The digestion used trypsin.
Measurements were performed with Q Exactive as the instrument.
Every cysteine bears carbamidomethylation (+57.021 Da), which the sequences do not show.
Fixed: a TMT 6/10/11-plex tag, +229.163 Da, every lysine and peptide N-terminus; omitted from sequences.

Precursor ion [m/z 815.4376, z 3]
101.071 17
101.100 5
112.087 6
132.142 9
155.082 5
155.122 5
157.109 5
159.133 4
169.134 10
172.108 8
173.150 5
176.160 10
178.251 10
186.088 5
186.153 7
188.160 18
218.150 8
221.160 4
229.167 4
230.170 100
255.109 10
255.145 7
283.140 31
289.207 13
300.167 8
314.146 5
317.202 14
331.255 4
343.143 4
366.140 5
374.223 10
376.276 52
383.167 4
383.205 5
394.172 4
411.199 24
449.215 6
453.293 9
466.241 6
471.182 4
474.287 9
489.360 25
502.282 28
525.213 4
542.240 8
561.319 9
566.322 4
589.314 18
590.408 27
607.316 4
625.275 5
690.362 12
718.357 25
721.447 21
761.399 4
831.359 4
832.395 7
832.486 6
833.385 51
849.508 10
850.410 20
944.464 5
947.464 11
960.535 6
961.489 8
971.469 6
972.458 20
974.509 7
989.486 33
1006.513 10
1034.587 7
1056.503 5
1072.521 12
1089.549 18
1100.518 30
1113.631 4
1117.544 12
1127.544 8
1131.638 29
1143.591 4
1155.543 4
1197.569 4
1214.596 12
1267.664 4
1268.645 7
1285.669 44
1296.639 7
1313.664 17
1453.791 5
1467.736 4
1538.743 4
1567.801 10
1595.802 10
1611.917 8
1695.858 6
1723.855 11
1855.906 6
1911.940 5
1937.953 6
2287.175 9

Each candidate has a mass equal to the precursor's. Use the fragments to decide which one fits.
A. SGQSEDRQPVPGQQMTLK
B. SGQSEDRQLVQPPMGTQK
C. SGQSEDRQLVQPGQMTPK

A = SGQSEDRQPVPGQQMTLK. Count of matched b and y ions: 22 for A, 10 for B and 10 for C.

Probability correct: 99%
Peak identities: {"101.071": "imm(Q)", "112.087": "imm(R-NH3)", "155.082": "PG internal", "186.088": "GQ internal", "230.170": "tag ion", "283.140": "PGQ internal", "289.207": "a1", "314.146": "GQQ internal", "317.202": "b1", "374.223": "b2", "376.276": "y1", "411.199": "PGQQ internal", "474.287": "a3", "489.360": "y2", "502.282": "b3", "542.240": "PGQQM internal", "561.319": "a4", "566.322": "y8++", "589.314": "b4", "590.408": "y3", "607.316": "PVPGQQ internal", "690.362": "a5", "718.357": "b5", "721.447": "y4", "832.486": "y5-NH3", "833.385": "b6", "849.508": "y5", "960.535": "y6-NH3", "961.489": "a7", "971.469": "b7-H2O", "972.458": "b7-NH3", "989.486": "b7", "1034.587": "y7", "1089.549": "a8", "1100.518": "b8-NH3", "1113.631": "y8-H2O", "1117.544": "b8", "1131.638": "y8", "1197.569": "b9-NH3", "1214.596": "b9", "1285.669": "a10", "1296.639": "b10-NH3", "1313.664": "b10", "1467.736": "b12", "1567.801": "a13", "1595.802": "b13", "1611.917": "y12", "1695.858": "a14", "1723.855": "b14"}